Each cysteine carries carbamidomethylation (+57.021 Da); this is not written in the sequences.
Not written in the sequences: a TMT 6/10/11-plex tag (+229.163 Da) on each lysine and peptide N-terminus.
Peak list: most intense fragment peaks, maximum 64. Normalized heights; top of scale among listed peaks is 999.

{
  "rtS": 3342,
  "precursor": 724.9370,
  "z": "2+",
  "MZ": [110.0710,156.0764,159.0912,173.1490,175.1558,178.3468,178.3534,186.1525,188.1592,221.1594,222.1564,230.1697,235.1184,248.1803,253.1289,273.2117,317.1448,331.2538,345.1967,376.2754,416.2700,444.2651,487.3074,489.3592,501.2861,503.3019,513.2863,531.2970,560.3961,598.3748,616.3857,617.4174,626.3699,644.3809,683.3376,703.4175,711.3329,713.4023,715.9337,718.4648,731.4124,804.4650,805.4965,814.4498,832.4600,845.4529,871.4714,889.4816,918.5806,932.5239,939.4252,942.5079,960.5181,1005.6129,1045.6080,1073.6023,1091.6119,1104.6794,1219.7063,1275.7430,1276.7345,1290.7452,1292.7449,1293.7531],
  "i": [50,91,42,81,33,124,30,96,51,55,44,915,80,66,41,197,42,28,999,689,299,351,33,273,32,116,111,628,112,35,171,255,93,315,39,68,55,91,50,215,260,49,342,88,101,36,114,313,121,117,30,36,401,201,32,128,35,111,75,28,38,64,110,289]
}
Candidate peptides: {"DVSLSTGAIK": 0.99}
Modified residues: only the fixed ones
Molecular formula: C58[13C]8H115N13[15N]2O20
Theoretical neutral mass: 1447.8652 Da
Error: -4.0 ppm
Bond coverage: 9 of 9
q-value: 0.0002
Order not shown by the fragments: none
Fragment assignments: y1 376.2754 | y2 489.3592 | y3 560.3961 | y4 617.4174 | y5 718.4648 | y6 805.4965 | y7 918.5806 | y8 1005.6129 | y9 1104.6794 | b1 345.1967 | b2 444.2651 | b3 531.2970 | b4 644.3809 | b5 731.4124 | b6 832.4600 | b7 889.4816 | b8 960.5181 | b9 1073.6023 | b3-H2O 513.2863 | b4-H2O 626.3699 | b5-H2O 713.4023 | b6-H2O 814.4498 | b7-H2O 871.4714 | b8-H2O 942.5079 | a2 416.2700 | a4 616.3857 | a5 703.4175 | a6 804.4650 | a8 932.5239 | a9 1045.6080 | precursor-H2O(2+) 715.9337 | int(STGA) 317.1448 | intact tag 230.1697

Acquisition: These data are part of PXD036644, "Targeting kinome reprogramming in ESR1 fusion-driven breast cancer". Species in the dataset: Homo sapiens and Mus musculus. Recorded for this sample: material: patient-derived xenograft tumor; clinical group: ER-positive breast cancer; fraction: 04. Protease used: trypsin. Setup: LTQ Orbitrap, HCD.